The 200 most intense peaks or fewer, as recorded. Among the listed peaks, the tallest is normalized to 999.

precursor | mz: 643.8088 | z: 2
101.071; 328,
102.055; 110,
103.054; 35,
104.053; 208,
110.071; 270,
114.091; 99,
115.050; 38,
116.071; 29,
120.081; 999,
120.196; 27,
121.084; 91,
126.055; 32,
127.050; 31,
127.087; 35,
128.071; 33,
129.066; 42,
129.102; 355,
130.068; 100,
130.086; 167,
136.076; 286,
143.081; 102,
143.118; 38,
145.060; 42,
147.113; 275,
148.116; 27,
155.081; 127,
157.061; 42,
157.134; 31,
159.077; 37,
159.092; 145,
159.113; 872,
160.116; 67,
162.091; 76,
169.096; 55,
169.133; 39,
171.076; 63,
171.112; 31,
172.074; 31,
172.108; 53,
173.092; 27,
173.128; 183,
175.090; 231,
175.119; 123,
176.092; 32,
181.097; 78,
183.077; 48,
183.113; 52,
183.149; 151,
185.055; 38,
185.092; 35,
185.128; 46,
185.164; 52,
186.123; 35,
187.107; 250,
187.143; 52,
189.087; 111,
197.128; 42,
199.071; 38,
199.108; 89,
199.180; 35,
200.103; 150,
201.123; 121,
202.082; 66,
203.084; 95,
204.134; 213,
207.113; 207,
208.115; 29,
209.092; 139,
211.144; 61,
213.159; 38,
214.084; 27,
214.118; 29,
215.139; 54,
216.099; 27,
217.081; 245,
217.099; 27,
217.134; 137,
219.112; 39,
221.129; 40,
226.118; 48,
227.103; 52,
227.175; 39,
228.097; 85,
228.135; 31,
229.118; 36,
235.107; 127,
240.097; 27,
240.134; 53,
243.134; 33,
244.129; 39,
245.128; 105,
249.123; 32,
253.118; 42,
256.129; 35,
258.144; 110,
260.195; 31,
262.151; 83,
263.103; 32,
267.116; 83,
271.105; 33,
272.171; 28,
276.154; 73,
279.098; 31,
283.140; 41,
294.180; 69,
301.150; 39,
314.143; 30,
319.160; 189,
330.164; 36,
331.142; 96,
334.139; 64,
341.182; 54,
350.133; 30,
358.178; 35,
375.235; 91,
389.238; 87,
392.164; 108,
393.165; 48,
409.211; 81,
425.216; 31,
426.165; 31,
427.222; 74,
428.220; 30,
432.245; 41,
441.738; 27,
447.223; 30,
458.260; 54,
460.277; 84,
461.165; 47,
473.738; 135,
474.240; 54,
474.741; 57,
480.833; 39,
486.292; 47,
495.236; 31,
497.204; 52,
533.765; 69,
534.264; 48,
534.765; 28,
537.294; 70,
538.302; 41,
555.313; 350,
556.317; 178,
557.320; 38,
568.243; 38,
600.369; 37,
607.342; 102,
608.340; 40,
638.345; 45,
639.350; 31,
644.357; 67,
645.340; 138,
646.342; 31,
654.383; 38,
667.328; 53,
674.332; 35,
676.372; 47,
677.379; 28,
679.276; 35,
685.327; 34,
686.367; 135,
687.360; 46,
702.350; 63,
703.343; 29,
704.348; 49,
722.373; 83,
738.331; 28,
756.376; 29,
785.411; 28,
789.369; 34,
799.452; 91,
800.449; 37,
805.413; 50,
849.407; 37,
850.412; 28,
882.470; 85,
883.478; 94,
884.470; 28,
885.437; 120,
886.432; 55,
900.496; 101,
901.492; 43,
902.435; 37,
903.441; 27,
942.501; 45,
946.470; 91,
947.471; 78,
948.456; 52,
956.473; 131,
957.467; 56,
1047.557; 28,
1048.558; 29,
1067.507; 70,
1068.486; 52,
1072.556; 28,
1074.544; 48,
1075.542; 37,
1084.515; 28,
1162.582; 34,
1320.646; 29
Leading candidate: MAQAYDFALEK [99%]
Modifications: none
Chemical formula: C58H87N13O18S
Mass error: +1.4 ppm
Matched intensity: 29%
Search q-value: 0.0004
From protein: Protein suppressor of forked (su(f), P25991)
Residues: 123-133
Fragment assignments:
  101.071 imm. Q
  102.055 imm. E
  104.053 imm. M
  120.081 imm. F
  121.084 imm. F isotope
  129.102 y1-H2O
  130.086 y1-NH3
  136.076 imm. Y
  147.113 y1
  148.116 y1 isotope
  175.090 a2
  176.092 a2 isotope
  203.084 b2
  258.144 y2-H2O
  276.154 y2
  331.142 b3
  334.139 internal DFA
  350.133 internal AYD
  389.238 y3
  426.165 internal YDF
  447.223 internal DFAL
  460.277 y4
  497.204 internal AYDF
  533.765 y9-H2O²⁺
  534.264 y9-H2O²⁺ isotope
  534.765 y9-H2O²⁺ 2nd isotope
  607.342 y5
  608.340 y5 isotope
  704.348 y6-H2O
  722.373 y6
  885.437 y7
  956.473 y8
  1067.507 y9-NH3
  1084.515 y9

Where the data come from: The sample material stems from Drosophila melanogaster. Digest: trypsin. Fragmentation was carried out by HCD, with Q Exactive as the instrument.